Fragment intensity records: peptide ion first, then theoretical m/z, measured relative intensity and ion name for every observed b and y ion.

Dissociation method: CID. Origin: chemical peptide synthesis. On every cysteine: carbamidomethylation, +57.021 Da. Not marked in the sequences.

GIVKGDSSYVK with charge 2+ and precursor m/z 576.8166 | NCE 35
(171.113 2) <b2>
(228.152 9) <b5++>
(246.181 4) <y2>
(270.181 4) <b3>
(292.158 1) <y5++>
(329.182 1) <b7++>
(378.182 1) <y7++>
(398.276 1) <b4>
(409.245 3) <y3>
(442.230 31) <y8++>
(454.230 1) <b9++>
(455.298 3) <b5>
(491.764 51) <y9++>
(496.277 3) <y4>
(548.306 4) <y10++>
(570.325 10) <b6>
(583.309 15) <y5>
(657.357 1) <b7>
(698.336 7) <y6>
(744.389 3) <b8>
(755.357 100) <y7>
(883.452 33) <y8>
(907.452 13) <b9>
(982.520 11) <y9>
(1006.520 16) <b10>
(1095.604 1) <y10>

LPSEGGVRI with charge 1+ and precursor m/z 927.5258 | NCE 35
(288.203 1) <y2>
(298.176 1) <b3>
(387.271 1) <y3>
(427.219 1) <b4>
(444.293 1) <y4>
(484.240 2) <b5>
(501.314 21) <y5>
(541.262 1) <b6>
(630.357 2) <y6>
(640.330 3) <b7>
(717.389 6) <y7>
(796.431 15) <b8>
(814.442 100) <y8>

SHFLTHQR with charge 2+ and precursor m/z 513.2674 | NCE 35
(175.119 4) <y1>
(225.098 47) <b2>
(243.129 1) <b4++>
(271.146 1) <y4++>
(303.178 10) <y2>
(362.182 2) <b6++>
(372.167 41) <b3>
(401.222 5) <y6++>
(426.212 4) <b7++>
(440.236 15) <y3>
(469.751 16) <y7++>
(485.251 59) <b4>
(541.284 30) <y4>
(586.298 5) <b5>
(654.368 42) <y5>
(723.357 5) <b6>
(801.437 100) <y6>
(851.416 5) <b7>

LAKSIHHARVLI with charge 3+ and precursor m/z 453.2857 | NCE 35
(132.102 1) <y1>
(157.115 6) <b3++>
(185.128 5) <b2>
(245.186 1) <y2>
(257.173 1) <b5++>
(286.200 1) <y5++>
(313.223 1) <b3>
(325.703 3) <b6++>
(344.254 1) <y3>
(354.729 63) <y6++>
(394.232 8) <b7++>
(400.255 6) <b4>
(423.259 7) <y7++>
(429.751 3) <b8++>
(479.801 3) <y8++>
(500.355 4) <y4>
(507.801 2) <b9++>
(513.340 2) <b5>
(523.317 29) <y9++>
(557.336 7) <b10++>
(571.393 18) <y5>
(587.364 100) <y10++>
(613.878 9) <b11++>
(622.883 38) <y11++>
(650.398 20) <b6>
(708.452 9) <y6>
(787.457 1) <b7>
(845.510 1) <y7>
(958.594 1) <y8>
(1045.626 1) <y9>